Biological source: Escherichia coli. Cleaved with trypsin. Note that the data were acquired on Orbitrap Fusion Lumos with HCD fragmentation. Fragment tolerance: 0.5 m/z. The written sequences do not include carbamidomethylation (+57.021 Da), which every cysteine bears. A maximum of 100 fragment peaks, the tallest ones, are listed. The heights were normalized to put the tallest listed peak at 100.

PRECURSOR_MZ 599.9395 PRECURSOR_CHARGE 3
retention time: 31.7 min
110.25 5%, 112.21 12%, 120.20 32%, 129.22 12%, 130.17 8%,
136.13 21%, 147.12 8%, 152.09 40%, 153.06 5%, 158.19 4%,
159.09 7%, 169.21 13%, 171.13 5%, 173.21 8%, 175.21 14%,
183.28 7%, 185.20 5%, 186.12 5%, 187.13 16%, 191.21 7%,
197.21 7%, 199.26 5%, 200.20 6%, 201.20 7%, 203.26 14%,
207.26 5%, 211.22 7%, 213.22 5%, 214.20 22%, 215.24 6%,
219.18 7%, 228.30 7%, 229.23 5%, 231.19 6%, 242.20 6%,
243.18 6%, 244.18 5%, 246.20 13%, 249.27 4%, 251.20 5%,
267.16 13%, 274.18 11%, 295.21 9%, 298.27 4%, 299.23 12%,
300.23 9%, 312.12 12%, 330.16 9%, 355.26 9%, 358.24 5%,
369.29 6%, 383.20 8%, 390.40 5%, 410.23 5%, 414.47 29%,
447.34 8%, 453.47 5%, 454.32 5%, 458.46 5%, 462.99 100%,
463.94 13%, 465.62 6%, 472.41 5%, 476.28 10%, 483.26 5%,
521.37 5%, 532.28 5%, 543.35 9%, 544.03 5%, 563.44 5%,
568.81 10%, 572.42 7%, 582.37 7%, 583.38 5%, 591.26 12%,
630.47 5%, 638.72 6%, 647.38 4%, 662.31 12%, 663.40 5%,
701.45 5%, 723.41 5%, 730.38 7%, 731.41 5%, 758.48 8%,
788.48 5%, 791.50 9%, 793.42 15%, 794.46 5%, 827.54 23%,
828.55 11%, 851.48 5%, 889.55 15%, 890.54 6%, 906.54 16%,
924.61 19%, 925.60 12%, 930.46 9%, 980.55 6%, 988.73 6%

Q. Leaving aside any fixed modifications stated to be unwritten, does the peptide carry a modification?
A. Yes, the peptide carries oxidation on M2.

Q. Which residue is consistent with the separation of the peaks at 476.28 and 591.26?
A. The interval measures 114.98 and matches aspartate (D), residue mass 115.03.

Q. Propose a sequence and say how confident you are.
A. FM[Oxidation]NLAFQHMADTAER
Match probability: 0.99
Lower-ranked matches: none found

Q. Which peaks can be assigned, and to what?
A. 110.25 is imm. H, 120.20 is imm. F, 175.21 is y1, 267.16 is a2, 295.21 is b2, 476.28 is y4, 568.81 is b9^2, 591.26 is y5, 662.31 is y6, 663.40 is y6+i, 793.42 is y7, 794.46 is y7+i, 930.46 is y8

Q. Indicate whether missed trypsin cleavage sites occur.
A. Zero.

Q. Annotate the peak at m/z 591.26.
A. The annotation at m/z 591.26 is y5, which stands for the last 5 residues (DTAER), charge 1+.

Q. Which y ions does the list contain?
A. y1, y4, y5, y6, y7 and y8.